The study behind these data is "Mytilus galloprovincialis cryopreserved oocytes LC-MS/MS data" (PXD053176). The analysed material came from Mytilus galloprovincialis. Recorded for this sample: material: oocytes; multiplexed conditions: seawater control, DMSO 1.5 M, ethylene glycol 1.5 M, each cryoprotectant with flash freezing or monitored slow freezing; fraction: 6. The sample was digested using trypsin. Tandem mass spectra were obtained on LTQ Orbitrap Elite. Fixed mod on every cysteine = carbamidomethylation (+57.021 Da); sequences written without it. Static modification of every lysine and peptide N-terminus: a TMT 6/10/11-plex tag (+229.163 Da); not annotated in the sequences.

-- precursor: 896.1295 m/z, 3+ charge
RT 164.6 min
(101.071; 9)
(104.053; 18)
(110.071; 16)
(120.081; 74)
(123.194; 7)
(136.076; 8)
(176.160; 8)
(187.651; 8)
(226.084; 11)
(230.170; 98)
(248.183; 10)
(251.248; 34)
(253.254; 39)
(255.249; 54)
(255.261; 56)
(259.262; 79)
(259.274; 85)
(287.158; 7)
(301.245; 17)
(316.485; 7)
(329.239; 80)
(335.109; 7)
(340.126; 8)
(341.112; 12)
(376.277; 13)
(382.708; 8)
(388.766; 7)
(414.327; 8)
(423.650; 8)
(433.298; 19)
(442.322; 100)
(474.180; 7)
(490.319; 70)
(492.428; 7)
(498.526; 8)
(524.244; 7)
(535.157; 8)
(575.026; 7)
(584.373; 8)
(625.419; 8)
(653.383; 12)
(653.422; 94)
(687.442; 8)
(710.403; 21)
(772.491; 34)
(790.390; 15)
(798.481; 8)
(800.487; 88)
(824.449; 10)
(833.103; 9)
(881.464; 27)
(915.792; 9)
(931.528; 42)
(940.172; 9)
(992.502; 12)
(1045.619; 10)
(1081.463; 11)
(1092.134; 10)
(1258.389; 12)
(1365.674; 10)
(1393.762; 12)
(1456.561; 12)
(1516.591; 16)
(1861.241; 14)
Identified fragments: 101.07 Q immonium | 104.05 M immonium | 120.08 F immonium | 136.08 Y immonium | 230.17 tag ion | 301.25 a(1) | 329.24 b(1) | 376.28 y(1) | 414.33 a(2) | 433.30 y(2) | 442.32 b(2) | 490.32 y(3) | 653.38 y(4) | 653.42 b(4) | 710.40 y(5) | 772.49 a(5) | 800.49 b(5) | 824.45 y(6) | 881.46 y(7) | 931.53 b(6) | 992.50 y(8)-NH3
Shortlist:
1) VIPNFMIQGGDFEQGNGYGGK: secure, 99%
Mods: only the fixed ones
Formula: C115[13C]8H186N28[15N]2O35S
Calculated mass: 2685.3627 Da
Precursor error: +1.5 ppm
Cleavages seen: 12 of 20
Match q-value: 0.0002